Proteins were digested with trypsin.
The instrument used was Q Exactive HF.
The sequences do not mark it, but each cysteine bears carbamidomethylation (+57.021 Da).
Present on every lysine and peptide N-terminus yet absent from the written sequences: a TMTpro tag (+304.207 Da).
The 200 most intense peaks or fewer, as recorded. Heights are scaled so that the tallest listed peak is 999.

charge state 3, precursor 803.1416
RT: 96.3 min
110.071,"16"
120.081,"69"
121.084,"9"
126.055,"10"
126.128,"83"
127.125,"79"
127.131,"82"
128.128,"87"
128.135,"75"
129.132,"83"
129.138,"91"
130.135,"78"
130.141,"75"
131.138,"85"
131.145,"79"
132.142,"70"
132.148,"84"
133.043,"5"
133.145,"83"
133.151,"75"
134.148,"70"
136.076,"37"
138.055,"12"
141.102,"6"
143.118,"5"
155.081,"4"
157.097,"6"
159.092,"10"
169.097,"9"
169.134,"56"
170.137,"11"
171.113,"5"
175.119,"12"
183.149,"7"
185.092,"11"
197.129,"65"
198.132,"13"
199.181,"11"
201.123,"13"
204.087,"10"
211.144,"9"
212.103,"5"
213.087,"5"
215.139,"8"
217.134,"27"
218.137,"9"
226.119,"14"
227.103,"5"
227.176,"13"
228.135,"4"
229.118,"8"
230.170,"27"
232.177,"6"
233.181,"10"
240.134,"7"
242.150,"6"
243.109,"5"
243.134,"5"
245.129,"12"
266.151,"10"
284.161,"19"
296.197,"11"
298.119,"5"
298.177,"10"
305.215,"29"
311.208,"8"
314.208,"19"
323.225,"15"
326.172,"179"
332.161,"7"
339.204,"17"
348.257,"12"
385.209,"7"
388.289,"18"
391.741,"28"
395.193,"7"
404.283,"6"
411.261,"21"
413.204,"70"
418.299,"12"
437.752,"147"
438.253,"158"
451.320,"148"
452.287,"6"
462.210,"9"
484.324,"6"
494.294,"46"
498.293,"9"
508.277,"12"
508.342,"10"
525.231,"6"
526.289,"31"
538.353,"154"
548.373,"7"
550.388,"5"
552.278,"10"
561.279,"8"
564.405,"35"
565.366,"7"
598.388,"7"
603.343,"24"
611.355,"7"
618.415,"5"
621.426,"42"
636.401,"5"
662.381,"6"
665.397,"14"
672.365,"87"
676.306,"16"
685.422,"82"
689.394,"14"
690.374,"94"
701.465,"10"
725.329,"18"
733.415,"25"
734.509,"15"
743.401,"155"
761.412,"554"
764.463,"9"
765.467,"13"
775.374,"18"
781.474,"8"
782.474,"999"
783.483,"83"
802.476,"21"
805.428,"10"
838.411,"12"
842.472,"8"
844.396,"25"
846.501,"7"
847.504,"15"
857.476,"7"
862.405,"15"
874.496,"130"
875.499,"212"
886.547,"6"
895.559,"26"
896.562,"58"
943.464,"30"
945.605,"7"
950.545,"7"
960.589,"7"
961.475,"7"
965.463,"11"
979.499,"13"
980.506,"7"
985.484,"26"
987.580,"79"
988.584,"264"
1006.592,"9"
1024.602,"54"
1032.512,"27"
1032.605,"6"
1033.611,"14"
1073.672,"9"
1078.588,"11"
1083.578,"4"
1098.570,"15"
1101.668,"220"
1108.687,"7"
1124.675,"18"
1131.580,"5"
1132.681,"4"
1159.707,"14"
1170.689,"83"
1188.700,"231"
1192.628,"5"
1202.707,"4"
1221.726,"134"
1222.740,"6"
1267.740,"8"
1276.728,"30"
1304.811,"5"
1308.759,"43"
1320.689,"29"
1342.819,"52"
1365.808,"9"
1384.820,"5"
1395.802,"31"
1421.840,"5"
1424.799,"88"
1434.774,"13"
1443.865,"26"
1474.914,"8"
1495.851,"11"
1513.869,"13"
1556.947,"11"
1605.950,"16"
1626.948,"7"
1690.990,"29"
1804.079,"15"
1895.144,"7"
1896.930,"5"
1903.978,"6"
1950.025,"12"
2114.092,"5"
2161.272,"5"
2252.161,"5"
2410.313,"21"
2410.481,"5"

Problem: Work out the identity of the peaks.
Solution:
y1 +K	451.320
y2 +S	538.353
y3 +F	685.422
y4 +P	782.474
y4 2+	391.741
y5 +I	895.559
y6 +E	1024.602
b3 +SPN	603.343
b4 +S	690.374
b5 +A	761.412
b6 +I	874.496
b7 +L	987.580
y4-H2O	764.463
y6-H2O	1006.592
y8-H2O	1202.707
b4-H2O	672.365
b5-H2O	743.401
b6-NH3	857.476
b11-H2O	1365.808
a4	662.381
a5	733.415
a6	846.501
internal SP-CO	157.097
internal PV-CO	169.134
internal IP-CO	183.149
internal SP	185.092
internal PV	197.129
internal IL-CO	199.181
internal LS	201.123
internal IP	211.144
internal PN	212.103
internal EI-CO	215.139
internal PF-CO	217.134
internal IL	227.176
internal VE	229.118
internal EI	243.134
internal PF	245.129
internal SPV-H2O	266.151
internal SPV	284.161
internal LLS-H2O	296.197
internal LSP	298.177
internal LLS	314.208
internal PVE	326.172
internal PFS	332.161
internal LLSP	411.261
internal SPVE	413.204
F immonium	120.081
whole tag	305.215
reporter ion	126.128
reporter ion	127.125
reporter ion	127.131
reporter ion	128.128
reporter ion	128.135
reporter ion	129.132
reporter ion	129.138
reporter ion	130.135
reporter ion	130.141
reporter ion	131.138
reporter ion	131.145
reporter ion	132.142
reporter ion	132.148
reporter ion	133.145
reporter ion	133.151
reporter ion	134.148
F immonium 13C	121.084
internal PV-CO 13C	170.137
internal PV 13C	198.132
internal PF-CO 13C	218.137
y4 13C	783.483

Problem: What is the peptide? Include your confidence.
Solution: SPNSAILLSPVEIPFSK (very high)

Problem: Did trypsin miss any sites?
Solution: Missed cleavages: none.

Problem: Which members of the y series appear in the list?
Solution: y1, y2, y3, y4, y5 and y6.